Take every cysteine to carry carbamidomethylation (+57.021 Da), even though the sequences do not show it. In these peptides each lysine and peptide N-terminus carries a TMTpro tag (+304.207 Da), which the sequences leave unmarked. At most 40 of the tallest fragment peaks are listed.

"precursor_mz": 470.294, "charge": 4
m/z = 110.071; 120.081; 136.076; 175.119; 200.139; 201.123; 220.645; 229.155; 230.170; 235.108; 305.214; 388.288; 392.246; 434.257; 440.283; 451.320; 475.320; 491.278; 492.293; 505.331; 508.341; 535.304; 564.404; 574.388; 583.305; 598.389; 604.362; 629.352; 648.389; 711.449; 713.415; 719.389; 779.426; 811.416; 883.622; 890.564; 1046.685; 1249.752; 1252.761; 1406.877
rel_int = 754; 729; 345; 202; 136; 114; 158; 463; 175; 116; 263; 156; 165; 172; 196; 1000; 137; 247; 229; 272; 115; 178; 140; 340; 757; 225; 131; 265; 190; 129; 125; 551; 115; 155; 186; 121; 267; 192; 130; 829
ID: EGLDIYKK
Match confidence: confident
Also possible: none close
Mods: only the fixed ones; Chemical formula: C68[13C]21H147N13[15N]6O23; Calculated monoisotopic mass: 1877.1444 Da; Intensity explained: 28%; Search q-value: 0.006; Protein: Phosphatidylinositol-binding clathrin assembly protein (Picalm, O55012); Position in protein: 232-239; Protein's organism: Rattus norvegicus; Precursor neutral mass: 1877.147 Da; Order not fixed by the main ion series: none
Assignments:
- 451.32: y1
- 883.62: y2
- 1046.69: y3
- 434.26: b1
- 491.28: b2
- 604.36: b3
- 719.39: b4
- 136.08: Y immonium
- 305.21: intact tag

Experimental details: The biological source of the sample is Rattus norvegicus. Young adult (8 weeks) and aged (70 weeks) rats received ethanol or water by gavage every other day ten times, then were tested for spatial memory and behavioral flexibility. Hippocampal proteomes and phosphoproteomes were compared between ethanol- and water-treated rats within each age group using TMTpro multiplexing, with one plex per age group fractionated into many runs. Conditions of this sample: material: hippocampus; time: young adult (8 weeks old at start); tmt mix: ethanol gavage and water gavage rats; fraction: 8. Cleavage enzyme: trypsin. Recorded on Q Exactive HF.